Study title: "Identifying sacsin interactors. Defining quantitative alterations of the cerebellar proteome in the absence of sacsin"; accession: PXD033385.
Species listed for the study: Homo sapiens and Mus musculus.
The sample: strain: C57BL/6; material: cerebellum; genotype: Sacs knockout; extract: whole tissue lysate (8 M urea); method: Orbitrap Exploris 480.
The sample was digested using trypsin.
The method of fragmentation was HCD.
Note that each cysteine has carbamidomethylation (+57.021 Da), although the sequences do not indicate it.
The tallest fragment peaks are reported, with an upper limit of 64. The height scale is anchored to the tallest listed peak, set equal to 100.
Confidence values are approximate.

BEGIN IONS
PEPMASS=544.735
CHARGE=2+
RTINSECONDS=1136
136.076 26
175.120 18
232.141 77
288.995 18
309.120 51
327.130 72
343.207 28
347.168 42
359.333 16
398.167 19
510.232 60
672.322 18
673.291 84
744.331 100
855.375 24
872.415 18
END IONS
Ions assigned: imm(Y) 136.08, y1 175.12, y2 232.14, b3-H2O 327.13, y3 347.17, b4-H2O 398.17, y4 510.23, y5 673.29, y6 744.33
Potential peptides: {"ESQAYYDGR": "secure"}
PTMs: none
Calculated monoisotopic mass: 1087.4571 Da
Explained intensity: 74%
Backbone bonds with an ion: 6 of 8
Measured neutral mass: 1087.455 Da